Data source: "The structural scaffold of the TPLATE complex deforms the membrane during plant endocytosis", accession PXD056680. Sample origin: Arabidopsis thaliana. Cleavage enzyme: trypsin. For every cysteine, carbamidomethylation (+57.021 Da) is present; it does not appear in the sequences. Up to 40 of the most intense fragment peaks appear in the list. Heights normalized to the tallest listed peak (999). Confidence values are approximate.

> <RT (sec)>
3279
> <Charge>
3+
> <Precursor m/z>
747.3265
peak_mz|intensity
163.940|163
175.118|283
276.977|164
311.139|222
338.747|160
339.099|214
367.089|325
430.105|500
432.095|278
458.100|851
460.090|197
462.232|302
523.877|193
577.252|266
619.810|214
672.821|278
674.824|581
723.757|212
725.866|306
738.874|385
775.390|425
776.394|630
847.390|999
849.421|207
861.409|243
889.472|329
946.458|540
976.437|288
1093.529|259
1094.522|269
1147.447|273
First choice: GCHGDLNETYFVGNVDEASR, 0.90
Elemental formula: C93H138N28O35S | Calculated mass: 2238.9600 Da | Error: -1.0 ppm | Cleavages seen: 6 of 19 | Neutral mass: 2238.958 Da
Explained peaks: 175.118 y1 +R, 462.232 y4 +EAS, 577.252 y5 +D, 847.390 y8 +GNV, 946.458 y9 +V, 1093.529 y10 +F, 1147.447 b10